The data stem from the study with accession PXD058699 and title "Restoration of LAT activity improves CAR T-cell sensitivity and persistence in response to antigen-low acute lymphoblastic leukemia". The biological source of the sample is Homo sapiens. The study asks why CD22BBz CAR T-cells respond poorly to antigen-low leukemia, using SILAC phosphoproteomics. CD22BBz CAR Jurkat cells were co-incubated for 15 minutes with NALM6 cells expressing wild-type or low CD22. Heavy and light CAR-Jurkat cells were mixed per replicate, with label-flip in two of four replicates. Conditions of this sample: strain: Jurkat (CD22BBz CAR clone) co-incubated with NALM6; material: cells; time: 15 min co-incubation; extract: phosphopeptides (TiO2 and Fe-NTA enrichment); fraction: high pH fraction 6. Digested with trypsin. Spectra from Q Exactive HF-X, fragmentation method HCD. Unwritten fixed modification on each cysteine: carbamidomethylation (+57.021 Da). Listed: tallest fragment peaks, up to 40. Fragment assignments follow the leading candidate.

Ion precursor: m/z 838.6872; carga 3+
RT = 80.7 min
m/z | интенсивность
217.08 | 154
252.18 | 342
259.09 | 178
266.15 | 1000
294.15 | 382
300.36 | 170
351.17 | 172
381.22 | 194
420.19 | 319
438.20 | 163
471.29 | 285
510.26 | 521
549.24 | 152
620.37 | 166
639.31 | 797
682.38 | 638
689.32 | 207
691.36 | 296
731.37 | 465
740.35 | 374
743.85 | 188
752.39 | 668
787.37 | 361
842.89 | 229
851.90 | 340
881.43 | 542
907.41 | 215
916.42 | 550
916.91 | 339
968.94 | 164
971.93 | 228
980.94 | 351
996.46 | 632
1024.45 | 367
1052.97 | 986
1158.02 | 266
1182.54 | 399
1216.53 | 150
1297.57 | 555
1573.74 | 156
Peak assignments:
217.08,internal SE
252.18,y2
259.09,internal EE
381.22,y3
510.26,y4
639.31,y5
743.85,y12^2
752.39,y6
787.37,y13^2
842.89,y14-18^2
851.90,y14^2
881.43,y7
907.41,y15-18^2
916.42,y15^2
971.93,y16-18^2
980.94,y16^2
996.46,y8
1024.45,y17^2
1052.97,y18^2
1182.54,y9
1297.57,y10
1573.74,y13
Assignment: ES[+79.9663]LGSEEESGK[+4.0251]DWDELEEEAR[+6.0201]
Est. probability: 95%
Mods: phosphorylation on S2, a SILAC label on K11 and a heavy SILAC label on R21 | Elemental formula: C93[13C]6H147[2H]4N26O48P | Error: +1.3 ppm | Share of listed intensity explained: 61% | Bonds covered: 16 of 20 | Species: Homo sapiens